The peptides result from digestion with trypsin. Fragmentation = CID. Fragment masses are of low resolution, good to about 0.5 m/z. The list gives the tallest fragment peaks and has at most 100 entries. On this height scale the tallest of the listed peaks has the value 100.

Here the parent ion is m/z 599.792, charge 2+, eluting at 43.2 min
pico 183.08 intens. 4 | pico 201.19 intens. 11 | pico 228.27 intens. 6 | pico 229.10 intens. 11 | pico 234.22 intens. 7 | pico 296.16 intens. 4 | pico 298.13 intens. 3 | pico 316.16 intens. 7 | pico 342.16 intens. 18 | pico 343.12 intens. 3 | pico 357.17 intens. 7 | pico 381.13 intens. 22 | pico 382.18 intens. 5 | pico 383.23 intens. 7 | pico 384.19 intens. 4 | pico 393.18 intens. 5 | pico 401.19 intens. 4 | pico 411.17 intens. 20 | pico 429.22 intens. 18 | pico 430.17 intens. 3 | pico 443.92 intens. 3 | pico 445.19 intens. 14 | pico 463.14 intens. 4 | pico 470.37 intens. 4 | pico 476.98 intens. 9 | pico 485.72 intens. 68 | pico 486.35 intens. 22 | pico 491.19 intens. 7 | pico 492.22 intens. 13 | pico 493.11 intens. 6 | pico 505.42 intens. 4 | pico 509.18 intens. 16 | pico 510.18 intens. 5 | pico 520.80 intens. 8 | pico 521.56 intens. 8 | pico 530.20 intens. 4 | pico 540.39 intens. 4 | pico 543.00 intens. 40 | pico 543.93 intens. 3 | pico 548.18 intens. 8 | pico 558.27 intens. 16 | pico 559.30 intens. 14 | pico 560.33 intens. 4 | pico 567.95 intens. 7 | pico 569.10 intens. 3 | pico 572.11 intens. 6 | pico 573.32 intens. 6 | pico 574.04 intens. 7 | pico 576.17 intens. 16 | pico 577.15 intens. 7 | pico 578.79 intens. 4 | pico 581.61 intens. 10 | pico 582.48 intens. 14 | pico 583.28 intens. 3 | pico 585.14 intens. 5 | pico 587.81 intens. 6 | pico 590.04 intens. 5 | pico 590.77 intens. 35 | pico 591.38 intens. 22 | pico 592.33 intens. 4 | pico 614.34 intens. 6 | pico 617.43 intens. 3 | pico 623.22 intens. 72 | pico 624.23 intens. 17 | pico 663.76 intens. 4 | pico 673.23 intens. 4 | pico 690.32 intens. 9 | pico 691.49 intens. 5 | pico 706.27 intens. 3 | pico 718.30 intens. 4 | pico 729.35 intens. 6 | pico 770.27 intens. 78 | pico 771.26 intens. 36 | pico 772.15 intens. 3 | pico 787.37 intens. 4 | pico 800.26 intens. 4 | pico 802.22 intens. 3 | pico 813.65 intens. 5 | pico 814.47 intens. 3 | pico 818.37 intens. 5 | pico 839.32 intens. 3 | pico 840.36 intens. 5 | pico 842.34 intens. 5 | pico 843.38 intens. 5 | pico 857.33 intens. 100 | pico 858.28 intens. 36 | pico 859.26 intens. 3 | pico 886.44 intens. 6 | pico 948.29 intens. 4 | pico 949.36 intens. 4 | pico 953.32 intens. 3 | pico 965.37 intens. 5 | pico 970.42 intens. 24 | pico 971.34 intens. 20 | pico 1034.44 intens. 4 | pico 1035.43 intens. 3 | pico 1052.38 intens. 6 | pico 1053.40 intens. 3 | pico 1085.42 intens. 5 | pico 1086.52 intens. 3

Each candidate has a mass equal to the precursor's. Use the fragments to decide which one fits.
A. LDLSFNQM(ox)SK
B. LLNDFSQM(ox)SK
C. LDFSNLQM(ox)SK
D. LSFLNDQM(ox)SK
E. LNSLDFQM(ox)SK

A, which is LDLSFNQM(ox)SK. Matches (b and y ions) = 18 for A, 12 for B, 14 for C, 11 for D and 13 for E.

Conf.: almost certain, 99%
Fragment ions: 201.19 [a2], 229.10 [b2], 234.22 [y2], 342.16 [b3], 381.13 [y3], 382.18 [y3 M+1], 401.19 [a4], 411.17 [b4-H2O], 429.22 [b4], 430.17 [b4 M+1], 485.72 [y8++], 491.19 [y4-H2O], 492.22 [y4-NH3], 509.18 [y4], 510.18 [y4 M+1], 543.00 [y9++], 558.27 [b5-H2O], 576.17 [b5], 577.15 [b5 M+1], 590.77 [prec-H2O++], 623.22 [y5], 624.23 [y5 M+1], 673.23 [b6-NH3], 690.32 [b6], 691.49 [b6 M+1], 770.27 [y6], 771.26 [y6 M+1], 800.26 [b7-H2O], 818.37 [b7], 839.32 [y7-H2O], 857.33 [y7], 858.28 [y7 M+1], 965.37 [b8], 970.42 [y8], 1034.44 [b9-H2O], 1052.38 [b9], 1053.40 [b9 M+1], 1085.42 [y9], 1086.52 [y9 M+1]